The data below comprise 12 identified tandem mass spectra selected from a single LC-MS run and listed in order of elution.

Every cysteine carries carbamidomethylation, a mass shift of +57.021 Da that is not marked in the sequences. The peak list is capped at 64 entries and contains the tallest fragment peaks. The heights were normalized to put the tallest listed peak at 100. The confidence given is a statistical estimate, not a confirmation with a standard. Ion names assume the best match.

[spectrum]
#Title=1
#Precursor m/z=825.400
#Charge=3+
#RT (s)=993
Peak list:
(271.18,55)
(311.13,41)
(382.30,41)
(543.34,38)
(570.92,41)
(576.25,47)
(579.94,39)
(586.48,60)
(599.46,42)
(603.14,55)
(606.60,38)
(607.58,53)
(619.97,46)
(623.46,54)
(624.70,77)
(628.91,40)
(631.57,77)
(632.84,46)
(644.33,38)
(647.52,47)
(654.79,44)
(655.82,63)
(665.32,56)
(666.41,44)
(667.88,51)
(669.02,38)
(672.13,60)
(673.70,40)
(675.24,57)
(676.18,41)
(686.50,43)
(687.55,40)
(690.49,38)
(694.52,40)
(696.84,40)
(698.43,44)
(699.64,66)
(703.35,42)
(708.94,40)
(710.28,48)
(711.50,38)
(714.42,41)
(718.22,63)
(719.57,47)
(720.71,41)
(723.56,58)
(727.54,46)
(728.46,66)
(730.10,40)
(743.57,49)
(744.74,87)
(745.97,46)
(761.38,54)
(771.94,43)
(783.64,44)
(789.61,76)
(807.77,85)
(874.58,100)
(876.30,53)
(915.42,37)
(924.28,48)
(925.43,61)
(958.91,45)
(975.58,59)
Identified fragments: y8 at 874.58 | y9 +T at 975.58 | y14++ at 744.74 | y18++ at 924.28 | b3 +AAQ at 271.18 | b15++ at 686.50
Peptide: AAQQAASSSGQGQQAQTPTGKQTDK - fairly confident, 90%

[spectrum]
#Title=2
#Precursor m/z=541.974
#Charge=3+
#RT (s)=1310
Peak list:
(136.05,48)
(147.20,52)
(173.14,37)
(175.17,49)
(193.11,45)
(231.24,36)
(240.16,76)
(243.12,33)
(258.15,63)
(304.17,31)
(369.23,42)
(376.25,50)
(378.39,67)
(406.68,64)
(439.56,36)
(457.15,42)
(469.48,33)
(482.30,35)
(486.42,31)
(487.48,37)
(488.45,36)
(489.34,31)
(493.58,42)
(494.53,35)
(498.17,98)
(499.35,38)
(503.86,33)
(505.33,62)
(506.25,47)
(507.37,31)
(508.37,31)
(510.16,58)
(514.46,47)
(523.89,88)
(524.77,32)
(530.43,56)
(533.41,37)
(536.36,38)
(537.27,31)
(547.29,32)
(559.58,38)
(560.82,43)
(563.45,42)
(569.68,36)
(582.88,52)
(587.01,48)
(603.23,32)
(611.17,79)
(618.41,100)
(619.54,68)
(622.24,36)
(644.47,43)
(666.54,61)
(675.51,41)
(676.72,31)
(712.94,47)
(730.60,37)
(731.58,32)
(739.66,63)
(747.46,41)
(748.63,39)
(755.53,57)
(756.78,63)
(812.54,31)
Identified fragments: y1 +K at 147.20 | y3 +TQ at 376.25 | y4 +E at 505.33 | y5 +I at 618.41 | y6 +H at 755.53 | y6++ at 378.39 | y9++ +LEK at 563.45 | b8++ at 503.86 | b11++ +IET at 675.51 | b12++ +Q at 739.66 | p-H2O+++ at 536.36
Peptide: KQEILEKHIETQK - confident, 99%

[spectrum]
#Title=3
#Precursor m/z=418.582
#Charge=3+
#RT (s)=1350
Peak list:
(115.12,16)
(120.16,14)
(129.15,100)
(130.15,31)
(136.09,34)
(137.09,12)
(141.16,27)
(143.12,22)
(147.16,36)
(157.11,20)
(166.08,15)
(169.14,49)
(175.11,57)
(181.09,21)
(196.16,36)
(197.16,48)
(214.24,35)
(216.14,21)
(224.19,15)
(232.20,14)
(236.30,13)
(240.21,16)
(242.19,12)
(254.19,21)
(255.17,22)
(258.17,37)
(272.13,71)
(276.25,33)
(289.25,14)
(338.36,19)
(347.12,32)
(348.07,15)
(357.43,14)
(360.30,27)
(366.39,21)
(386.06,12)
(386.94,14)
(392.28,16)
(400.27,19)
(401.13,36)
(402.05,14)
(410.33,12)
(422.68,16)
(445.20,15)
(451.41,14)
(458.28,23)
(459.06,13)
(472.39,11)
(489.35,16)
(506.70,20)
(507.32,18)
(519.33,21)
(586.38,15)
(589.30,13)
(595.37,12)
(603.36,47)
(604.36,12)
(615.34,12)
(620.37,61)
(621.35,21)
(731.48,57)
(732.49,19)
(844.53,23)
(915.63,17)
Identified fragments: y1 +R at 175.11 | y3 +GK at 360.30 | y4 +E at 489.35 | y5 +N at 603.36 | y6 +K at 731.48 | y6++ at 366.39 | y7 +I at 844.53 | y8 +A at 915.63 | y8++ at 458.28 | b2 +QL at 242.19 | b4 +PA at 410.33 | y1-H2O at 157.11 | b2-H2O at 224.19 | b4-H2O at 392.28 | a2 at 214.24 | y5 iso1 at 604.36 | y6 iso1 at 732.49
Peptide: QLPAIKNEGKR - confident, 99%

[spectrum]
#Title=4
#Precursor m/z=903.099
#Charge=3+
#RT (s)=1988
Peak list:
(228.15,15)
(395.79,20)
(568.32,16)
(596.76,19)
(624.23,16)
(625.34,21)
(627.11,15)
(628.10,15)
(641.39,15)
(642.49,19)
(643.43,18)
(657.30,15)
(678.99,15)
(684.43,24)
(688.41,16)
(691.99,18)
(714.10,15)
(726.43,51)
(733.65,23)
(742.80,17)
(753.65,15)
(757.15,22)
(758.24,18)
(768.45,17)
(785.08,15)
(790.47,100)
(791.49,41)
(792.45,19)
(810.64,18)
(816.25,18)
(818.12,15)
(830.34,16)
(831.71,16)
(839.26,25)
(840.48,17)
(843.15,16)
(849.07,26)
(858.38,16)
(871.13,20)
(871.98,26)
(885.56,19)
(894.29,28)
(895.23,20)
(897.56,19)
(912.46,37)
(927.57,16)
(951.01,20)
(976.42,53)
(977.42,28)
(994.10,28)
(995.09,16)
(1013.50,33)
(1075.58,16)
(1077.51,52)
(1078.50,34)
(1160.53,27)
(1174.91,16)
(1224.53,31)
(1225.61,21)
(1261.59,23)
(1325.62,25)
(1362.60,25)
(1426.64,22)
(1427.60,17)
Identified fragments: y6 at 790.47 | y6++ at 395.79 | y8 +GE at 976.42 | y9 +T at 1077.51 | y10 +F at 1224.53 | y11 +T at 1325.62 | y12 +T at 1426.64 | b6 at 568.32 | b7 +G at 625.34 | b14++ at 641.39 | b15++ +T at 691.99 | b17++ +TF at 816.25 | b3-H2O at 228.15 | b16-H2O++ at 733.65 | y20+++ or y12++ at 714.10 | y6 iso1 at 791.49 | y8 iso1 at 977.42 | y9 iso1 at 1078.50 | y10 iso1 at 1225.61 | y12 iso1 at 1427.60
Peptide: TSGPPKGPSKASSVTTFTGEPNM[Oxidation]CPR - fairly confident, 90%

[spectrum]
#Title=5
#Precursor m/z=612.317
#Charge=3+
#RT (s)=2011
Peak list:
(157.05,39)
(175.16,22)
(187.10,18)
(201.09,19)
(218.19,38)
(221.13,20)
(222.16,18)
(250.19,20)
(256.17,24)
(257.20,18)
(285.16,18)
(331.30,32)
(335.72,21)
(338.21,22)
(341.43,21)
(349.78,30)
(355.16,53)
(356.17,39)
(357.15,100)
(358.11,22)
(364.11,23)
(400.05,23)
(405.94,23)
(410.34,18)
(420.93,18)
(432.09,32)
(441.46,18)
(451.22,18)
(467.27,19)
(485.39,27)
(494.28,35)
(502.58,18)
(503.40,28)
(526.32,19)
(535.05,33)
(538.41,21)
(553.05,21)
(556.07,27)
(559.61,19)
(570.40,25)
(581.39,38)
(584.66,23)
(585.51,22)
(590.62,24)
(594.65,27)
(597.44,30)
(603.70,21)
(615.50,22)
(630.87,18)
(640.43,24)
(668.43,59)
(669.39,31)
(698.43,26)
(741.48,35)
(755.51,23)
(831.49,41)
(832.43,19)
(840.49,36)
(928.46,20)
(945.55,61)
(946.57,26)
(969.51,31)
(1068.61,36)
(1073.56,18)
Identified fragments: y2 +AK at 218.19 | y3 +L at 331.30 | y4 +Y at 494.28 | y5 +S at 581.39 | y6 +S at 668.43 | y7 +Y at 831.49 | y8 +N at 945.55 | y10 +GA at 1073.56 | b4 at 441.46 | b4++ at 221.13 | b6 +SS at 615.50 | b8++ +M[Oxidation]G at 410.34 | b11++ +ANY at 584.66 | y8-NH3 at 928.46 | b6-H2O at 597.44 | b14+++ or b10++ at 502.58 | y6 iso1 at 669.39 | y7 iso1 at 832.43 | y8 iso1 at 946.57
Peptide: KKALSSM[Oxidation]GANYSSYLAK - confident, 99%

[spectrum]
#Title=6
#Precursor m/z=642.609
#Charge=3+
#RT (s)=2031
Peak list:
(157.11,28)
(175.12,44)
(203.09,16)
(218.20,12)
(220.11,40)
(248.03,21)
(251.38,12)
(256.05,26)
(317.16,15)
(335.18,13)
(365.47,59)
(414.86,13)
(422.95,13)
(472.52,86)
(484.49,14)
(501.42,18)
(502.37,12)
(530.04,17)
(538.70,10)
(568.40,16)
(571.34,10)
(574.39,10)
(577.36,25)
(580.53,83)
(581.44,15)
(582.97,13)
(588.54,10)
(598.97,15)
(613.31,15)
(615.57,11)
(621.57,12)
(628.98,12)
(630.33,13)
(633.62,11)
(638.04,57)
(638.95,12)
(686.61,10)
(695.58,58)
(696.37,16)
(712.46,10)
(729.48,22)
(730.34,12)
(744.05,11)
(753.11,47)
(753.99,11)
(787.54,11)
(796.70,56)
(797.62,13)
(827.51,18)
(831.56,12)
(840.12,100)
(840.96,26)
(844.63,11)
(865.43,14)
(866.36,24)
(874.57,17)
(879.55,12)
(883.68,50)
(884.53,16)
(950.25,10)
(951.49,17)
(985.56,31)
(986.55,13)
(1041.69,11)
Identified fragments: y1 +R at 175.12 | y4 +GLR at 501.42 | y4++ at 251.38 | y5 +E at 630.33 | y6 +V at 729.48 | y6++ at 365.47 | y7 +D at 844.63 | y7++ at 422.95 | y8++ +V at 472.52 | y9++ +D at 530.04 | y10++ +T at 580.53 | y11++ +D at 638.04 | y12++ +D at 695.58 | y13++ +D at 753.11 | y14++ +S at 796.70 | y15++ +S at 840.12 | y16++ +S at 883.68 | b2 +CS at 248.03 | b3 +S at 335.18 | y5-NH3 at 613.31 | y6-NH3 at 712.46 | b3-H2O at 317.16 | a2 at 220.11 | y6 iso1 at 730.34
Peptide: CSSSDDDTDVDVEGLRR - confident, 99%

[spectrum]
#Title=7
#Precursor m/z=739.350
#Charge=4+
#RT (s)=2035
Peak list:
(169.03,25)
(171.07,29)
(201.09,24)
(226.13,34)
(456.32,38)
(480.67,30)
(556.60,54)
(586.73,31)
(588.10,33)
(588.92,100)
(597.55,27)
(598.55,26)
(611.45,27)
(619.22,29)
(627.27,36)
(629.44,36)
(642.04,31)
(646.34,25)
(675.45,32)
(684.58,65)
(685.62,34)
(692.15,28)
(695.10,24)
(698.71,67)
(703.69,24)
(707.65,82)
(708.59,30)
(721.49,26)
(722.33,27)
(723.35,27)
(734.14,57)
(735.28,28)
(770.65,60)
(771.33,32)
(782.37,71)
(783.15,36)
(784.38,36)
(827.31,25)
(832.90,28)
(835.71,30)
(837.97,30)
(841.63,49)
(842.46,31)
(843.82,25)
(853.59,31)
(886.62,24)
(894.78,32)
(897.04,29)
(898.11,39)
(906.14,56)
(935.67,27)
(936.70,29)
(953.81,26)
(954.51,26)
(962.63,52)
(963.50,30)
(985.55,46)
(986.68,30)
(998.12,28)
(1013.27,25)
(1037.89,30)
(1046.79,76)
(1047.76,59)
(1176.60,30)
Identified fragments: y4 at 456.32 | y7 +QKD at 827.31 | y9 +SA at 985.55 | y11++ +AH at 597.55 | y13++ +SS at 684.58 | y14++ +V at 734.14 | y16++ +NT at 841.63 | y17++ +E at 906.14 | y18++ +L at 962.63 | y19++ +A at 998.12 | y20++ +P at 1046.79 | b16++ at 837.97 | y17-H2O++ at 897.04 | b2-H2O at 171.07 | y9 iso1 at 986.68
Peptide: TSEETVTDPALENTVSSAHSAQKDSGHR - fairly confident, 90%

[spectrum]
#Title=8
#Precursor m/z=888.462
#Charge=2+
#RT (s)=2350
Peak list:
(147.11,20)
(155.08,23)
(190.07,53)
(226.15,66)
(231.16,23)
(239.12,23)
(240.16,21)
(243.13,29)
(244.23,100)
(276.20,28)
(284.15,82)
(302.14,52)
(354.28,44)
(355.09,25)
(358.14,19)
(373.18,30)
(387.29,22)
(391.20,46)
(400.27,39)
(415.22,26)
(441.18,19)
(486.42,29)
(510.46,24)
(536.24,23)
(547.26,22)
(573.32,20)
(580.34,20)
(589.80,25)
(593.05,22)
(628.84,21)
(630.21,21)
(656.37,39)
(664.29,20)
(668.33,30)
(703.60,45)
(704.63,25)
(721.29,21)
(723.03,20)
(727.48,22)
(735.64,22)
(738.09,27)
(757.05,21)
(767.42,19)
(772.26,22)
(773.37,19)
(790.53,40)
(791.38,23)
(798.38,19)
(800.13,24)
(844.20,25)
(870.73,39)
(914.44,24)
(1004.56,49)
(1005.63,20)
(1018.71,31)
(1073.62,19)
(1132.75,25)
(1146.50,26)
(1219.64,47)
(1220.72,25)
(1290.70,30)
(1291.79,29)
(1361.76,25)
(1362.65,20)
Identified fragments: y1 +K at 147.11 | y2 +P at 244.23 | y3 +F at 391.20 | y6 +PSQ at 703.60 | y7 +S at 790.53 | y9 +DV at 1004.56 | y10 +K at 1132.75 | y11 +S at 1219.64 | y12 +A at 1290.70 | y13 +A at 1361.76 | y14++ +I at 738.09 | b3 +ATE at 302.14 | b4 +I at 415.22 | b5 +A at 486.42 | b11 at 1073.62 | y2-H2O at 226.15 | y3-H2O at 373.18 | b2-H2O at 155.08 | b3-H2O at 284.15 | a4 at 387.29 | y6 iso1 at 704.63 | y7 iso1 at 791.38 | y9 iso1 at 1005.63 | y11 iso1 at 1220.72 | y12 iso1 at 1291.79 | y13 iso1 at 1362.65
Peptide: ATEIAASKDVSPSQFPK - confident, 99%

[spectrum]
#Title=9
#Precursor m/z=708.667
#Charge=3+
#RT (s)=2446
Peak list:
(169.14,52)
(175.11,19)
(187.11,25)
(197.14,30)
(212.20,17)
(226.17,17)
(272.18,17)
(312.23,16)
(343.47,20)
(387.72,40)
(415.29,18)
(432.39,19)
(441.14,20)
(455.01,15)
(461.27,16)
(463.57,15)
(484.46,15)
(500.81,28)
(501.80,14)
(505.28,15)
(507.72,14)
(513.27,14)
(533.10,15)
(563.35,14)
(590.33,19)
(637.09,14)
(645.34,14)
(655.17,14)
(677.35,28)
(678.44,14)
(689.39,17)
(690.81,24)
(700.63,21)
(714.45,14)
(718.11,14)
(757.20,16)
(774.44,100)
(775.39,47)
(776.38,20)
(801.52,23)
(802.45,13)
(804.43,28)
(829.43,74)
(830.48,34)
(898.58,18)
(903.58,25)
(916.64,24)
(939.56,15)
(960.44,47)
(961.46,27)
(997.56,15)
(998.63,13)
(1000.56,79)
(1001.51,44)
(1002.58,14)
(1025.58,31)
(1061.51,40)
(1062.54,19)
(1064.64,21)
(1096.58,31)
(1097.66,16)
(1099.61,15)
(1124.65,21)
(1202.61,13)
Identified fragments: y1 +R at 175.11 | y2 +P at 272.18 | y3 +C at 432.39 | y4 +M at 563.35 | y5 +N at 677.35 | y6 +P at 774.44 | y6++ at 387.72 | y7 +E at 903.58 | y8 +G at 960.44 | y9 +T at 1061.51 | b8 at 714.45 | b10 +TT at 916.64 | y3-NH3 at 415.29 | b10-H2O at 898.58 | y5 iso1 at 678.44 | y6 iso1 at 775.39 | y8 iso1 at 961.46 | y9 iso1 at 1062.54
Peptide: GPSKASSVTTFTGEPNMCPR - confident, 99%

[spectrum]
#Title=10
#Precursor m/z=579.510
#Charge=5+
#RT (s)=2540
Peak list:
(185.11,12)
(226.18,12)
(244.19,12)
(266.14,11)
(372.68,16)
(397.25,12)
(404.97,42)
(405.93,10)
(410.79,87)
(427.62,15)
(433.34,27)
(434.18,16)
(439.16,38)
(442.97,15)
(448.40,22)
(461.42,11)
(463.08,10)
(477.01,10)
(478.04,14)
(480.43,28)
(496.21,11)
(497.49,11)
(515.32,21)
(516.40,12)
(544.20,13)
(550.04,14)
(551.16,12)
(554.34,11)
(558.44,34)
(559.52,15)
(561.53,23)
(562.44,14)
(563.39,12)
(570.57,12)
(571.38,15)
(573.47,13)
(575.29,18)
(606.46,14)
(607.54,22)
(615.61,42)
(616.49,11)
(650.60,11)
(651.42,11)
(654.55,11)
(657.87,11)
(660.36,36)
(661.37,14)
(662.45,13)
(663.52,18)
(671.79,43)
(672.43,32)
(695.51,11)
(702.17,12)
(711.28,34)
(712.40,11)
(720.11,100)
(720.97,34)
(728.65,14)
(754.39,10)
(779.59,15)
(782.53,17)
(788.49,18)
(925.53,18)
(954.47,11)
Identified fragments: y6 at 660.36 | y7 +K at 788.49 | y8 +H at 925.53 | y13++ at 720.11 | b9++ at 558.44 | b10++ +N at 615.61 | b12++ +LL at 728.65 | y12++ or b11++ at 671.79 | y6 iso1 at 661.37
Peptide: KFESPKFNHNLLPSETVHKPELSSK - fairly confident, 90%

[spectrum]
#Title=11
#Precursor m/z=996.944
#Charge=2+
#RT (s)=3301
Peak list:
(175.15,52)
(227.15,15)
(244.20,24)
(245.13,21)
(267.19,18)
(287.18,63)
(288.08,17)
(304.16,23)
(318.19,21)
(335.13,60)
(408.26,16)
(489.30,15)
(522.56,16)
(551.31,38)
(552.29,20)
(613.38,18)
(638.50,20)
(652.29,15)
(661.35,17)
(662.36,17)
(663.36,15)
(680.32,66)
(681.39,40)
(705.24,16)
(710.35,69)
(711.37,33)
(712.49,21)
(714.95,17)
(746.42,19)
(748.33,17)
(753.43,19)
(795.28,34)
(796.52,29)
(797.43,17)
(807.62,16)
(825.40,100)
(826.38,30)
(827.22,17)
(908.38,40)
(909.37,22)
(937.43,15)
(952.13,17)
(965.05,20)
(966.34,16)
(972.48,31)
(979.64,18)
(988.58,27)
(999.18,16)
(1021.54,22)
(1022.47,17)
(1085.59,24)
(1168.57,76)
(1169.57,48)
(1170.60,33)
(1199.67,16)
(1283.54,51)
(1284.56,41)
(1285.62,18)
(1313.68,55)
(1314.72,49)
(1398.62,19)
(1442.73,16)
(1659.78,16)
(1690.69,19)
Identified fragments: y1 +R at 175.15 | y2 +C at 335.13 | y4 +SE at 551.31 | y5 +E at 680.32 | y6 +D at 795.28 | y7 +L at 908.38 | y8 +L at 1021.54 | y9 +F at 1168.57 | y10 +D at 1283.54 | y11 +D at 1398.62 | b2 +FR at 304.16 | b5 +YQD at 710.35 | b6 +D at 825.40 | b7 +F at 972.48 | b8 +L at 1085.59 | b10 +LD at 1313.68 | b11 +E at 1442.73 | y2-NH3 at 318.19 | b2-NH3 at 287.18 | b5 iso1 at 711.37 | b6 iso1 at 826.38 | y7 iso1 at 909.37 | y8 iso1 at 1022.47 | y9 iso1 at 1169.57 | y10 iso1 at 1284.56 | b10 iso1 at 1314.72
Peptide: FRYQDDFLLDESECR - confident, 99%

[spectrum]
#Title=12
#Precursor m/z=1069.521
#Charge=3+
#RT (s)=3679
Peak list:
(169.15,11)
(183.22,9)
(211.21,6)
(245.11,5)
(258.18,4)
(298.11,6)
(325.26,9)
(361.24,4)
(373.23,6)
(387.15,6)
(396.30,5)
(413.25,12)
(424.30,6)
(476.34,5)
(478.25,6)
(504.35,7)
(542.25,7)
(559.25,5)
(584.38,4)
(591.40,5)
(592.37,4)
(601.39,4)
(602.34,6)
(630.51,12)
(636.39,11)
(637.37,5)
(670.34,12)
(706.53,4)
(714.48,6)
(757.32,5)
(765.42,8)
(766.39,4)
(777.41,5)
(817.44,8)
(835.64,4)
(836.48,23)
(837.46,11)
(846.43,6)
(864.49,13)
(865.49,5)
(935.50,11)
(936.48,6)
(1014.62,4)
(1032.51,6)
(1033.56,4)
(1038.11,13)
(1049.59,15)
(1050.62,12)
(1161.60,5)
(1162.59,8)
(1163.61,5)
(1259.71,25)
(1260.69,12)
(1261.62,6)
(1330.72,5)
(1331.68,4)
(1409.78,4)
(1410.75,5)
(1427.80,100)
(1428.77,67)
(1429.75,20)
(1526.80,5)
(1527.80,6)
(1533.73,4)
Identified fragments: y3 +SVR at 361.24 | y6 +TSS at 636.39 | y7 +E at 765.42 | y8 +A at 836.48 | y9 +V at 935.50 | y10 +N at 1049.59 | y11 +L at 1162.59 | y12 +P at 1259.71 | y12++ at 630.51 | y13 +A at 1330.72 | y14 +P at 1427.80 | y14++ at 714.48 | y15 +V at 1526.80 | b4 at 504.35 | b5 +S at 591.40 | b6 +D at 706.53 | b7 +A at 777.41 | b8 +S at 864.49 | b11 +PAE at 1161.60 | b14 +DEQ at 1533.73 | y14-H2O at 1409.78 | y14-NH3 at 1410.75 | b2-H2O at 245.11 | b3-H2O at 373.23 | b8-H2O at 846.43 | a4 at 476.34 | y6 iso1 at 637.37 | y7 iso1 at 766.39 | b8 iso1 at 865.49 | y9 iso1 at 936.48 | y10 iso1 at 1050.62 | y11 iso1 at 1163.61 | y12 iso1 at 1260.69 | y13 iso1 at 1331.68 | y14 iso1 at 1428.77 | y15 iso1 at 1527.80
Peptide: DFKLSDASPAEDEQFVPAPLNVAETSSSVR - confident, 99%

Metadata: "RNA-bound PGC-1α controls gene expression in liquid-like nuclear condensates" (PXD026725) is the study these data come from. Biological source: Mus musculus. The enzyme used for digestion was trypsin. Fragments were measured at unit resolution, so match them within 0.5 m/z.